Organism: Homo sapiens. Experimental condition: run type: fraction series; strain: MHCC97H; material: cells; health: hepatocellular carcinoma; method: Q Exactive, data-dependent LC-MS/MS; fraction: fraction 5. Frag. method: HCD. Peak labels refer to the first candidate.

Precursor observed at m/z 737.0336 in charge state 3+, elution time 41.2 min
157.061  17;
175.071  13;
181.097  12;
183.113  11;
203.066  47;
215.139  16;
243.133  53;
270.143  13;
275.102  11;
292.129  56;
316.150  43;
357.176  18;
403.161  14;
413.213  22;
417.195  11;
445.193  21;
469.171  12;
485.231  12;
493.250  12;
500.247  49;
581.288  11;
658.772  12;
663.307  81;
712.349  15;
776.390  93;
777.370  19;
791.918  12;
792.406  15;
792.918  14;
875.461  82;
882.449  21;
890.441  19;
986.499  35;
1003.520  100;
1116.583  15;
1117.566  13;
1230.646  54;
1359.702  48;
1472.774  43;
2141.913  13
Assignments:
y(3) 413.213
y(4) 500.247
y(5) 663.307
y(6) 776.390
y(7) 875.461
y(8) 1003.520
y(10) 1230.646
y(11) 1359.702
y(12) 1472.774
y(14)++ 882.449
b(2) 203.066
b(3) 316.150
b(4) 445.193
y(8)-NH3 986.499
y(13)-H2O++ 791.918
y(13)-NH3++ 792.406
a(2) 175.071
a(4) 417.195
internal LE-CO 215.139
internal LE 243.133
internal YQ 292.129
internal LEN 357.176
internal QLEN 485.231
First choice: SDLEYQLENIQVLYSHEK at M+1
Probability correct: 0.90
Mods: none
Formula: C98H150N24O34
Cleavages seen: 12 of 17
Precursor neutral mass: 2208.079 Da (M+1 peak)